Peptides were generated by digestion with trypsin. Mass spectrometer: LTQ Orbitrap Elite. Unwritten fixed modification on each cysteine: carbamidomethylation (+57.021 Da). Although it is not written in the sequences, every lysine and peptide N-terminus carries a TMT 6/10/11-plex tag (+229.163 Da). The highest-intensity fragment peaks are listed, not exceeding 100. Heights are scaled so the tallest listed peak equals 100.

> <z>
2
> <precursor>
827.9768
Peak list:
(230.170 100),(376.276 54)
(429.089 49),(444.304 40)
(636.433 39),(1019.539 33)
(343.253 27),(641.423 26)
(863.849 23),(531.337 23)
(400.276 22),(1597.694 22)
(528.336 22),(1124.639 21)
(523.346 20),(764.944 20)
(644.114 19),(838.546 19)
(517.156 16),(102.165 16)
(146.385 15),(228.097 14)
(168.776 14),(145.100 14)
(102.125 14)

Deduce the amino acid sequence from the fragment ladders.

Precursor record: m/z 827.9768 | charge 2+ | neutral mass 1653.939 Da.

y series, C-terminal residue first, counted from water plus a proton (19.018):
y1 376.276: +357.258 = K(+229.16)
y2 523.346: +147.070 = F
y3 636.433: +113.087 = L/I
y 1124.639: +488.206 = an open gap
Mass difference, last y ion to MH+: 530.31 = an open gap

b series read N-terminus first; origin at a proton (1.007):
b1 343.253: +342.246 = L/I with the terminal +229.16
b2 444.304: +101.051 = T
b3 531.337: +87.033 = S
b 1019.539: +488.202 = an open gap
Interval from the last b ion to the full peptide (MH+ less H2O): 617.40 = an open gap

So far the sequence reads LTS[488.202 Da]LFK, with masses in place of the unread parts. I and L are not distinguished.

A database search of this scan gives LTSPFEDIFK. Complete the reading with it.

Gap 488.202 -> PFED (488.191)
Whole peptide: calculated 1653.938 Da, measured 1653.939.

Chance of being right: 99%
Explained peaks: cleaved tag 230.170; y1 376.276; b2 444.304; y3 636.433; b7 1019.539; b1 343.253; b3 531.337; y7 1124.639; y2 523.346